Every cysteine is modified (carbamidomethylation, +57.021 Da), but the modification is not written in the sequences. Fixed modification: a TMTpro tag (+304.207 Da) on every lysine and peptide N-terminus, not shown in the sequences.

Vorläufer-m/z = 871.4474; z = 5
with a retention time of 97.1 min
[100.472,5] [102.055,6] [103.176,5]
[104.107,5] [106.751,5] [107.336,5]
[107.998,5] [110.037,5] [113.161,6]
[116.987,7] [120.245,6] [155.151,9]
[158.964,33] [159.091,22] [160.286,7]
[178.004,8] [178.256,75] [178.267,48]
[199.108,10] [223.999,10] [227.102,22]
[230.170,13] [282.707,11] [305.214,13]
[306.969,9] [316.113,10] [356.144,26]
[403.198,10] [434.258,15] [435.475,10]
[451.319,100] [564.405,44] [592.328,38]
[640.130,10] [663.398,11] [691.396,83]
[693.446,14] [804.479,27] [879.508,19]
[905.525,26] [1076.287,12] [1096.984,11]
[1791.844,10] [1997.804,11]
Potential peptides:
1. ETGVITPEEFVAAGDHLVHHCPTWQWATGEELK, probability 0.90
Modified residues: only the fixed ones
Molecular formula: C184[13C]14H296N46[15N]4O58S
Matched intensity: 59%
Protein: Ubiquitin-like-conjugating enzyme ATG3 (Atg3, Q9CPX6)
Position in protein: 30-62
Order not shown by the fragments: T2-G3, P7-T28, G29-E30
Identified fragments: y_1 451.319; y_2 564.405; y_2²⁺ 282.707; y_3 693.446; y_5 879.508; b_1 434.258; b_3 592.328; b_4 691.396; b_5 804.479; b_6 905.525; a_4 663.398; internal TP 199.108; internal PE 227.102; internal GEE 316.113; internal PEE 356.144; imm. E 102.055; imm. W 159.091; cleaved tag 305.214

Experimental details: Organism(s): Mus musculus. Conditions of this sample: material: heart. Proteolysis was carried out with trypsin. Instrument: Orbitrap Fusion Lumos; fragmentation: HCD.